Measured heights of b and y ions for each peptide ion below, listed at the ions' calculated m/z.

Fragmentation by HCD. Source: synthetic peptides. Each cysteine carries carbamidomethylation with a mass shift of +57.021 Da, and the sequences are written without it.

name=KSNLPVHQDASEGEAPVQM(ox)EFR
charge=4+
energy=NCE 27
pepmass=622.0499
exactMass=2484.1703
n|MZ|Abund|Annotation
1|175.119|3|y1
2|216.134|1|b2
3|299.636|1|y4(2+)
4|322.187|6|y2
5|330.177|1|b3
6|363.666|5|y5(2+)
7|413.200|1|y6(2+)
8|436.218|1|b12(3+)
9|443.261|4|b4
10|451.230|6|y3
11|461.726|100|y7(2+)
12|497.245|14|y8(2+)
13|498.239|4|b14(3+)
14|510.267|2|b9(2+)
15|521.918|3|b15(3+)
16|545.786|4|b10(2+)
17|554.269|2|b16(3+)
18|561.766|1|y9(2+)
19|587.292|1|b17(3+)
20|589.302|7|b11(2+)
21|598.265|13|y4
22|639.382|2|b6
23|653.823|17|b12(2+)
24|678.990|1|b19(3+)
25|682.334|25|b13(2+)
26|698.314|1|y12(2+)
27|726.324|34|y5
28|746.855|74|b14(2+)
29|776.441|3|b7
30|782.374|80|b15(2+)
31|825.392|11|y6
32|830.900|2|b16(2+)
33|880.434|3|b17(2+)
34|922.445|29|y7
35|944.463|1|b18(2+)
36|993.482|2|y8
37|1019.527|1|b9
38|1090.564|1|b10
39|1177.596|1|b11
$$$$

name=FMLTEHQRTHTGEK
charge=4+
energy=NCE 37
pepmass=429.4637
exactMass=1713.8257
n|MZ|Abund|Annotation
1|147.113|100|y1
2|276.155|20|y2
3|279.116|19|b2
4|333.177|68|y3
5|365.188|15|y9(3+)
6|434.225|89|y4
7|444.208|5|b7(2+)
8|478.749|33|y8(2+)
9|493.248|6|b4
10|547.279|88|y9(2+)
11|571.283|23|y5
12|572.782|8|b9(2+)
13|611.800|36|y10(2+)
14|622.291|4|b5
15|662.324|96|y11(2+)
16|672.331|15|y6
17|718.866|25|y12(2+)
18|828.432|33|y7
19|887.408|3|b7
20|956.491|35|y8
21|1093.550|13|y9
$$$$

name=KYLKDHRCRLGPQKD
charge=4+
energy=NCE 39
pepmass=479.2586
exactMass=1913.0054
n|MZ|Abund|Annotation
1|134.045|62|y1
2|244.129|19|y4(2+)
3|262.140|37|y2
4|292.166|8|b2
5|405.250|16|b3
6|422.888|95|y10(3+)
7|487.248|9|y8(2+)
8|487.251|9|y4
9|503.928|7|y12(3+)
10|508.945|6|b12(3+)
11|541.623|19|y13(3+)
12|544.273|6|y5
13|551.285|5|b8(2+)
14|551.632|7|b13(3+)
15|565.298|14|y9(2+)
16|595.977|12|y14(3+)
17|633.828|100|y10(2+)
18|648.372|21|b5
19|657.357|5|y6
20|691.341|12|y11(2+)
21|755.389|47|y12(2+)
22|762.914|39|b12(2+)
23|811.931|21|y13(2+)
24|826.944|19|b13(2+)
$$$$

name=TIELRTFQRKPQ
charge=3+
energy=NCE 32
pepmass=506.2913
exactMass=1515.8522
n|MZ|Abund|Annotation
1|147.076|3|y1
2|215.139|5|b2
3|244.129|4|y2
4|344.182|1|b3
5|372.224|1|y3
6|452.754|1|y7(2+)
7|495.274|1|b8(2+)
8|528.325|1|y4
9|530.804|3|y8(2+)
10|573.325|1|b9(2+)
11|587.346|16|y9(2+)
12|613.367|1|b5
13|637.372|3|b10(2+)
14|651.867|100|y10(2+)
15|656.384|1|y5
16|685.899|1|b11(2+)
17|708.410|17|y11(2+)
18|714.414|1|b6
19|803.452|1|y6
20|904.500|1|y7
$$$$